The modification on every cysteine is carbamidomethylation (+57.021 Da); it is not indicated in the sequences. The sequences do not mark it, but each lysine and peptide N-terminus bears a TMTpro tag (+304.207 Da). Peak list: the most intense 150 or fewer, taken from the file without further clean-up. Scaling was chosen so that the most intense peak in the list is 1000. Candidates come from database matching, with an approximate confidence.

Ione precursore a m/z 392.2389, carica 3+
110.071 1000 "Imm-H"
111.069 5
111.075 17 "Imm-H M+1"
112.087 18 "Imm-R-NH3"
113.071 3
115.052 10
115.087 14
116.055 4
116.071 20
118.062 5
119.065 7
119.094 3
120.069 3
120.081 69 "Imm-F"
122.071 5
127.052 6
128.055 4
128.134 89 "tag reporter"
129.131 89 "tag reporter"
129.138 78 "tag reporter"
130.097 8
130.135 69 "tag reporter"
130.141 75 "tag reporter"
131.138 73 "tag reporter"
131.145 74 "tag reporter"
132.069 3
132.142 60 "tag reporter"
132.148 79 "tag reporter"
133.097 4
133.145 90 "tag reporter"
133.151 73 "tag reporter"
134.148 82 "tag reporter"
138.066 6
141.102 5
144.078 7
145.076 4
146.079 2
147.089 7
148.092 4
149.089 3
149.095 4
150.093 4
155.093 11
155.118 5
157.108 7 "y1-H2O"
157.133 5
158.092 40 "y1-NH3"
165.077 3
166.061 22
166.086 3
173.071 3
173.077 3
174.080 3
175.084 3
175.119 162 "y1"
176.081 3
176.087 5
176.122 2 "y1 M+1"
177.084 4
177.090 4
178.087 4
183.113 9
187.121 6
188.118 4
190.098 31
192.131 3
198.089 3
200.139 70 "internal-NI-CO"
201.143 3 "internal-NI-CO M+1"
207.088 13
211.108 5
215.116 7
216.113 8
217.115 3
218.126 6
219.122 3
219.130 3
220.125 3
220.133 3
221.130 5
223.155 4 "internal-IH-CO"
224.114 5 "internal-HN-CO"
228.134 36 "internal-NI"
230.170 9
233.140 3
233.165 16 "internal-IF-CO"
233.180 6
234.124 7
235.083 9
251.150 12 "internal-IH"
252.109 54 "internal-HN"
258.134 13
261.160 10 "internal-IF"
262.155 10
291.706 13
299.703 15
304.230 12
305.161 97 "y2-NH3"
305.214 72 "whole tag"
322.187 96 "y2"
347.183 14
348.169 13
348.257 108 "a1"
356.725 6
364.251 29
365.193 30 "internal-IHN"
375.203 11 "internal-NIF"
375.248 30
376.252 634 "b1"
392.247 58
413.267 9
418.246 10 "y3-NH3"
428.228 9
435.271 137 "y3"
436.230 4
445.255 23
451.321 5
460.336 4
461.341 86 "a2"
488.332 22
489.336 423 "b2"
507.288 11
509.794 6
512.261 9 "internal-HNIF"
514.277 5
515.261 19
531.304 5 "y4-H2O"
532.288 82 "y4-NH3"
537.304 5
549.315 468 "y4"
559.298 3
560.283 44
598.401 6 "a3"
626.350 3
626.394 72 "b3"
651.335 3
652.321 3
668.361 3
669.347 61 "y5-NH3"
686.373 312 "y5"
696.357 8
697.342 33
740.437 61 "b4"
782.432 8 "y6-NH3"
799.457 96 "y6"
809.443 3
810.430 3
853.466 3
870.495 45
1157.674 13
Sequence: AIHNIFR
Confidence in the match: 99%
Modified residues: only the fixed ones | Bond coverage: 6 of 6 | Precursor neutral mass: 1173.695 Da | Order taken from the database: none

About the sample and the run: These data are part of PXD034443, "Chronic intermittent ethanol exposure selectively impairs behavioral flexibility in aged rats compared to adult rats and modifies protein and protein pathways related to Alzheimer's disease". The sample derives from Rattus norvegicus. The sample: material: hippocampus; time: aged (70 weeks old at start); tmt mix: ethanol gavage and water gavage rats; fraction: 15. Proteins were subjected to digestion with trypsin. The instrument was Q Exactive HF.